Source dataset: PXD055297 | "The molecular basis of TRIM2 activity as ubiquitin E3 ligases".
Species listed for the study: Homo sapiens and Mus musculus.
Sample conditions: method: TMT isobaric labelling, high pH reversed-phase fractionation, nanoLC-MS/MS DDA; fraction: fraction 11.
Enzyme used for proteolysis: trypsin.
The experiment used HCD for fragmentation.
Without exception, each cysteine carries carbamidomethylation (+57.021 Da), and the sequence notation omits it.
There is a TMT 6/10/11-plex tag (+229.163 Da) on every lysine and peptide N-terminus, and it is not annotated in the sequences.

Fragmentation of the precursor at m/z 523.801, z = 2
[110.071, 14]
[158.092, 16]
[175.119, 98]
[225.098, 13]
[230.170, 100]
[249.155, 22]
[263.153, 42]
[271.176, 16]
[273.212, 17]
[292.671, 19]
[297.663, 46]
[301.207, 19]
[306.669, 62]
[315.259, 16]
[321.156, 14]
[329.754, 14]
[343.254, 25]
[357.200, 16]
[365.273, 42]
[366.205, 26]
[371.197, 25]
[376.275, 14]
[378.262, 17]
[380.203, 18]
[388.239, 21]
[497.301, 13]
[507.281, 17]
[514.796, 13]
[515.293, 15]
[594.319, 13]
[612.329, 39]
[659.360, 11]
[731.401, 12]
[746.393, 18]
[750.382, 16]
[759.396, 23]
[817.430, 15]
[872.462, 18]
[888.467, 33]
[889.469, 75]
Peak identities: y1 (175.119); y5 (659.360); y6 (746.393); b1 (301.207); b2 (388.239); b4 (612.329); b4^2 (306.669); b5 (759.396); b5^2 (380.203); y1-NH3 (158.092); y2-NH3 (271.176); b3-H2O (507.281); b4-H2O (594.319); b4-H2O^2 (297.663); b5-H2O^2 (371.197); a1 (273.212); a3 (497.301); a5 (731.401); prec-H2O^2 (514.796); SH internal (225.098); Imm-H (110.071); whole tag (230.170); prec-H2O^2 13C (515.293)
First choice: ASHSFLR (prob. 95%)
Formula: C44[13C]4H76N13[15N]O12 | Theoretical neutral mass: 1045.5872 Da | Cleavages seen: 5 of 6 | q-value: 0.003 | Measured neutral mass: 1045.587 Da